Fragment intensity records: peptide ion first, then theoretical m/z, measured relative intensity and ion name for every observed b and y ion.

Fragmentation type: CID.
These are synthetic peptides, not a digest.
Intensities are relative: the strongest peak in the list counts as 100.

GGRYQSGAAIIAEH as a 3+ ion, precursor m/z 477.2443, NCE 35
469.241[100] [y4] 424.704[85] [b9++] 582.325[60] [y5]
356.156[39] [y3] 653.362[33] [y6] 389.186[31] [b8++]
537.788[28] [b11++] 291.666[22] [y5++] 848.401[22] [b9]
327.184[15] [y6++] 777.364[15] [b8] 562.273[13] [b5]
573.307[11] [b12++] 285.119[8] [y2] 481.246[7] [b10++]
649.305[7] [b6] 724.399[6] [y7] 391.214[5] [y8++]
434.730[5] [y9++] 706.327[5] [b7] 156.077[4] [y1]
362.703[4] [y7++] 781.420[4] [y8] 961.485[4] [b10]
235.124[3] [y4++] 281.640[3] [b5++] 325.156[3] [b6++]
353.667[3] [b7++] 434.215[3] [b4] 580.291[3] [y11++]
658.341[3] [y12++] 271.151[2] [b3] 637.828[2] [b13++]
868.452[2] [y9] 136.079[1] [b3++] 217.611[1] [b4++]

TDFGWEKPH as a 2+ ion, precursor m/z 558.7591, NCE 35
450.722[100] [y7++] 753.368[24] [y6] 510.267[22] [y4]
696.346[13] [y5] 381.224[9] [y3] 900.436[8] [y7]
253.130[7] [y2] 607.251[6] [b5] 736.294[6] [b6]
217.082[5] [b2] 348.677[5] [y5++] 377.188[5] [y6++]
508.235[5] [y8++] 364.150[4] [b3] 421.172[4] [b4]
864.389[2] [b7] 961.441[2] [b8]

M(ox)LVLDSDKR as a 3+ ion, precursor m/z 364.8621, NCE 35
416.730[100] [y7++] 253.140[68] [y4++] 310.654[21] [y5++]
473.279[21] [b4] 303.214[16] [y2] 261.127[11] [b2]
588.306[5] [b5] 620.300[5] [y5]

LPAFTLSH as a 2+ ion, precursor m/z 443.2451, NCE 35
386.703[100] [y7++] 675.346[25] [y6] 604.309[9] [y5]
772.399[8] [y7] 211.144[7] [b2] 457.241[7] [y4]
429.250[5] [b4] 156.077[4] [y1] 282.181[3] [b3]
243.109[2] [y2] 356.193[2] [y3] 730.413[2] [b7]
530.297[1] [b5]

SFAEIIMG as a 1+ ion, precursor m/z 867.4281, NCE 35
792.396[100] [b7] 661.356[84] [b6] 548.271[34] [b5]
633.328[11] [y6] 435.187[7] [b4] 306.145[2] [b3]
433.248[2] [y4]

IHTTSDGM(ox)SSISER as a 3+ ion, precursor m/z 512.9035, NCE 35
504.278[100] [y4] 391.194[76] [y3] 430.184[52] [b8++]
499.216[52] [y9++] 678.342[40] [y6] 573.758[36] [b11++]
473.700[32] [b9++] 591.310[24] [y5] 441.703[16] [y8++]
339.674[12] [y6++] 413.192[12] [y7++] 655.305[12] [b6]
296.158[8] [y5++] 304.162[8] [y2] 617.274[8] [b12++]
712.326[8] [b7] 859.361[8] [b8] 175.119[4] [y1]
251.150[4] [b2] 453.246[4] [b4] 643.780[4] [y12++]

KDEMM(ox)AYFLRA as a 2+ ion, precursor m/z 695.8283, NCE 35
651.248[100] [b5] 1262.554[88] [y10] 740.409[76] [y6]
669.372[68] [y5] 506.309[57] [y4] 1018.485[47] [y8]
1147.527[47] [y9] 885.348[24] [b7] 887.444[22] [y7]
359.240[15] [y3] 1032.417[14] [b8] 1145.501[14] [b9]
244.129[13] [b2] 722.285[13] [b6] 246.156[11] [y2]
373.172[9] [b3] 504.212[6] [b4] 631.781[3] [y10++]
509.746[2] [y8++] 573.254[2] [b9++] 574.267[2] [y9++]
444.226[1] [y7++]

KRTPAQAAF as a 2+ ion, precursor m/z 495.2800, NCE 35
412.741[100] [b8++] 377.222[35] [b7++] 682.399[11] [b6]
753.437[8] [b7] 166.086[5] [y1] 237.123[5] [y2]
341.703[5] [b6++] 554.341[4] [b5] 824.474[4] [b8]
285.203[3] [b2] 386.251[3] [b3] 604.309[3] [y6]
705.357[3] [y7] 861.458[3] [y8] 308.160[2] [y3]
483.304[2] [b4] 436.219[1] [y4]

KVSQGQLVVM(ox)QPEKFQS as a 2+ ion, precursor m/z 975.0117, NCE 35
922.490[100] [b16++] 1214.656[55] [b11] 735.367[54] [y6]
840.494[48] [b8] 939.562[42] [b9] 858.461[38] [b15++]
1109.530[38] [y9] 1010.461[25] [y8] 1086.598[19] [b10]
1440.752[19] [b13] 741.425[18] [b7] 1208.598[16] [y10]
509.272[14] [y4] 861.430[10] [y15++] 1321.682[9] [y11]
910.964[8] [y16++] 628.341[7] [b6] 1506.762[7] [y13]
1568.846[6] [b14] 784.927[5] [b14++] 863.426[5] [y7]
817.914[4] [y14++] 381.177[3] [y3] 500.283[3] [b5]
638.314[3] [y5] 1721.853[3] [y15] 607.832[2] [b11++]
720.879[2] [b13++] 753.885[2] [y13++] 1449.741[2] [y12]
1634.821[2] [y14] 656.358[1] [b12++] 725.374[1] [y12++]

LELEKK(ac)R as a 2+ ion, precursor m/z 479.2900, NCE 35
358.227[100] [y5++] 715.446[66] [y5] 243.134[40] [b2]
602.362[37] [y4] 473.319[32] [y3] 422.748[27] [y6++]
345.224[15] [y2] 356.218[6] [b3] 175.119[4] [y1]
783.461[4] [b6] 844.489[3] [y6] 485.261[2] [b4]
613.356[1] [b5]

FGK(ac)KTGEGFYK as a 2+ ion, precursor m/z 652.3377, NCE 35
801.378[100] [y7] 375.203[96] [b3] 643.309[83] [y5]
929.473[67] [y8] 550.293[49] [y9++] 514.266[40] [y4]
700.330[40] [y6] 578.803[35] [y10++] 1157.563[35] [b10]
994.499[28] [b9] 310.176[26] [y2] 790.409[25] [b7]
604.345[19] [b5] 579.285[15] [b10++] 503.298[11] [b4]
457.245[6] [y3] 847.431[6] [b8] 1099.578[5] [y9]
205.097[2] [b2] 661.367[2] [b6] 465.240[1] [y8++]

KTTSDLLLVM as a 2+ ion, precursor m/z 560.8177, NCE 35
486.292[100] [b9++] 872.509[77] [b8] 971.577[56] [b9]
249.127[23] [y2] 436.758[21] [b8++] 759.425[17] [b7]
362.211[6] [y3] 533.257[5] [b5] 646.341[5] [b6]
475.295[3] [y4]

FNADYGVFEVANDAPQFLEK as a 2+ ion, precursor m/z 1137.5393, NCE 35
761.419[100] [y6] 832.456[57] [y7] 1507.743[46] [y13]
1061.526[45] [y9] 1231.632[33] [y11] 1360.674[24] [y12]
947.483[20] [y8] 767.336[19] [b7] 914.404[19] [b8]
1513.659[19] [b14] 1043.447[18] [b9] 1213.552[14] [b11]
1663.833[13] [y15] 1442.622[12] [b13] 536.308[11] [y4]
1064.005[11] [y19++] 389.239[7] [y3] 611.246[5] [b5]
1327.595[5] [b12] 1606.811[4] [y14] 448.183[3] [b4]
566.785[3] [y10++] 616.320[3] [y11++] 668.267[3] [b6]
971.465[3] [y17++] 1738.771[3] [b16] 1006.984[2] [y18++]
1142.515[2] [b10] 1826.896[2] [y16] 1885.839[2] [b17]
1998.923[2] [b18]